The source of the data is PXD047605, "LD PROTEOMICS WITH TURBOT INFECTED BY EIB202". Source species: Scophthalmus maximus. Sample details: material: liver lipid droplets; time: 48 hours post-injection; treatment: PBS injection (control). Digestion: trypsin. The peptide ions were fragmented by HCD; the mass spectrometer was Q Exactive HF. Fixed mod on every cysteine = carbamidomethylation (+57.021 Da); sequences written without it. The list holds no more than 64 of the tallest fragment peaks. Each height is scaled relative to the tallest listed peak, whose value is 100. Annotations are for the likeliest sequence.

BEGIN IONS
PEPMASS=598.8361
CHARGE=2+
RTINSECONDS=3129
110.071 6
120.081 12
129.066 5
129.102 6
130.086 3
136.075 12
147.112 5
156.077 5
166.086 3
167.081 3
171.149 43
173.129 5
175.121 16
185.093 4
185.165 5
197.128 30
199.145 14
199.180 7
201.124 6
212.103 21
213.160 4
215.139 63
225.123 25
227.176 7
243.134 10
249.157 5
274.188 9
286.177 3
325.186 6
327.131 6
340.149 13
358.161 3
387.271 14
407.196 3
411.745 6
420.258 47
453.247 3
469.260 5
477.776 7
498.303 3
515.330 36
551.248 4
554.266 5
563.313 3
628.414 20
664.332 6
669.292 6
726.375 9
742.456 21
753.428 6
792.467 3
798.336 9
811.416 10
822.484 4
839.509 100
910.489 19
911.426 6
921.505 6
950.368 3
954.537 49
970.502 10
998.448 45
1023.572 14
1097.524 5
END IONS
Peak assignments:
  175.121 y1+ +R
  274.188 y2+ +V
  387.271 y3+ +I
  515.330 y4+ +Q
  628.414 y5+ +I
  742.456 y6+ +N
  839.509 y7+ +P
  420.258 y7++
  954.537 y8+ +D
  477.776 y8++
  243.134 b2+ +EI
  358.161 b3+ +D
  498.303 y4-NH3+
  822.484 y7-NH3+
  411.745 y7-NH3++
  469.260 y8-NH3++
  225.123 b2-H2O+
  340.149 b3-H2O+
  551.248 b5-H2O+
  664.332 b6-H2O+
  215.139 a2+
  185.165 internal IV-CO
  212.103 internal PN
  213.160 internal IV
  325.186 internal PNI
  327.131 internal DPN
  453.247 internal PNIQ
Suggested sequence: EIDPNIQIVR (secure)
Theoretical neutral mass: 1195.6561 Da; Error: +1.3 ppm; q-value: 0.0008; Order taken from the database: E1-I2